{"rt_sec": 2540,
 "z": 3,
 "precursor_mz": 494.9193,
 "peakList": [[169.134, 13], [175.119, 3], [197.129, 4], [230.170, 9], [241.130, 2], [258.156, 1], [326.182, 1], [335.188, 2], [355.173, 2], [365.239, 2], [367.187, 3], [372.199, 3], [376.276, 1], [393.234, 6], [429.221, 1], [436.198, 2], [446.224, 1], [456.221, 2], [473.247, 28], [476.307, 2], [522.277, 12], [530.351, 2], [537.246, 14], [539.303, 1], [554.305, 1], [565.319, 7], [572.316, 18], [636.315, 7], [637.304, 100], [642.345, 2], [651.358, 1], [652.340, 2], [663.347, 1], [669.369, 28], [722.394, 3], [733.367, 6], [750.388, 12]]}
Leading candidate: (tmt)-YEDIPVTNM(ox)R
Certainty: 99%
Modified residues: a TMT 6/10/11-plex tag on the N-terminus and oxidation on M9
Elemental formula: C61[13C]4H104N15[15N]O21S
Calculated monoisotopic mass: 1481.7387 Da
Precursor mass error: -1.8 ppm
Explained intensity: 90%
Bond coverage: 8 of 9
From protein: dihydrolipoyllysine-residue acetyltransferase (Dlat, Q9VM14)
Organism: Drosophila melanogaster
Measured neutral mass: 1481.736 Da
Interpreted peaks:
PV-CO internal 169.134
y1 175.119
PV internal 197.129
cleaved tag 230.170
y2-CH4SO 258.156
y6-CH4SO^2 335.188
a1 365.239
y6^2 367.187
y3-CH4SO 372.199
b1 393.234
y3 436.198
y4-CH4SO 473.247
b2 522.277
y4 537.246
y5-CH4SO 572.316
y5 636.315
b3 637.304
y6-CH4SO 669.369
a4 722.394
y6 733.367
b4 750.388

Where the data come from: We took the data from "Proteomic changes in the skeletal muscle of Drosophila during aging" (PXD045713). The sample originates from Drosophila melanogaster. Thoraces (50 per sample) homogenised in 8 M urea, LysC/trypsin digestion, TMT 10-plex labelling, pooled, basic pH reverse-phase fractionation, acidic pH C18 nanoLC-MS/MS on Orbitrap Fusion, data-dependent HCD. Conditions of this sample: run type: fraction series; strain: w1118; material: thorax (skeletal muscle), male; mixed conditions: age 1 week and 8 weeks; fraction: 9. The sample was digested using trypsin. Spectra from Orbitrap Fusion, fragmentation method HCD.